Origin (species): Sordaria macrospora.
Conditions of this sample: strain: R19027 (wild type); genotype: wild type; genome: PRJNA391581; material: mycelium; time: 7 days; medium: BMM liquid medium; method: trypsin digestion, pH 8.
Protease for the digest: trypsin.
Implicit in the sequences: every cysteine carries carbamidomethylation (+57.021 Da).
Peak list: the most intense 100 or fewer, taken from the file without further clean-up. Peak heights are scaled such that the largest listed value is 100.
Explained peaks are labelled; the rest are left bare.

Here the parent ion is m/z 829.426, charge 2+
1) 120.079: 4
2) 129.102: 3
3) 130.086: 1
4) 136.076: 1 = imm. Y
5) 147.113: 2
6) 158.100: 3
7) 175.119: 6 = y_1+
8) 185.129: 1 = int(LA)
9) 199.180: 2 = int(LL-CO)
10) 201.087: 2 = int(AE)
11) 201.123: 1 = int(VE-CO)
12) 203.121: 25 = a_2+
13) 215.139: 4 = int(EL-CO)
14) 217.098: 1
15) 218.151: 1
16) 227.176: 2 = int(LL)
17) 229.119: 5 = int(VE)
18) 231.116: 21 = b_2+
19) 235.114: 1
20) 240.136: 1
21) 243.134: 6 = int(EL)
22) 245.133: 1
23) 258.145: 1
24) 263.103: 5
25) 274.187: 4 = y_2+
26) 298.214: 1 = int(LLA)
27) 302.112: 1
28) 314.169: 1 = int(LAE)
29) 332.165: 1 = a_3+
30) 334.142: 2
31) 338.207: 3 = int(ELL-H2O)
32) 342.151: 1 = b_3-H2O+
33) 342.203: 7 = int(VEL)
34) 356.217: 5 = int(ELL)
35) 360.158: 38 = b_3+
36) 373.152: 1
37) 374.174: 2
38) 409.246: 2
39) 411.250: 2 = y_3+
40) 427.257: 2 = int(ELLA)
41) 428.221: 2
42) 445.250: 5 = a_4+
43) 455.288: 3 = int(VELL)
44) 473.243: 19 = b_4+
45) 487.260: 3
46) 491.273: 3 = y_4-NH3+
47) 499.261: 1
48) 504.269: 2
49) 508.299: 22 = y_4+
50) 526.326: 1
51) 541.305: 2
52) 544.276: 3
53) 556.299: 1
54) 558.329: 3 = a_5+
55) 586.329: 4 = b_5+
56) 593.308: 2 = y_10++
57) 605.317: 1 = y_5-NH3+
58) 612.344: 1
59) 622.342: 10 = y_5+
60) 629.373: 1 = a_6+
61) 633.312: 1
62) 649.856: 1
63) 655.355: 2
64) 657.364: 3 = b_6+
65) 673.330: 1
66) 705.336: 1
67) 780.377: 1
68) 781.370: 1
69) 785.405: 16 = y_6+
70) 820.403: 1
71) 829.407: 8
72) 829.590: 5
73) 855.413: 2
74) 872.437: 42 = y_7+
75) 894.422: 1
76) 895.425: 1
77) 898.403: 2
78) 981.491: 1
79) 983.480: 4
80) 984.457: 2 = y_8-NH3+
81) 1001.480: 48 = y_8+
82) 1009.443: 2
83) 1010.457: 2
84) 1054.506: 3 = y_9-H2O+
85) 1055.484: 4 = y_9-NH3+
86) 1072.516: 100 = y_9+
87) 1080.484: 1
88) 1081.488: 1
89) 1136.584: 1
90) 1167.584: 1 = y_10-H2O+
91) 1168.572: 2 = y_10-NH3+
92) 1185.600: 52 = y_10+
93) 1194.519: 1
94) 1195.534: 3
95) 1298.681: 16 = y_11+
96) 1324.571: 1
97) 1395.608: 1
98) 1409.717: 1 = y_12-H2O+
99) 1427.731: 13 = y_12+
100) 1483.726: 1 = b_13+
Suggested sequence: MVELLAESYNPHVR
Conf.: firm
Modified residues: none
Elemental formula: C73H116N20O22S
Matched intensity: 85%
Bonds covered: 12 of 13
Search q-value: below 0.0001
Protein: 26S proteasome regulatory subunit RPN2 (SMACR_08623, A0A8S8ZDR2)
Order not fixed by the main ion series: M1-V2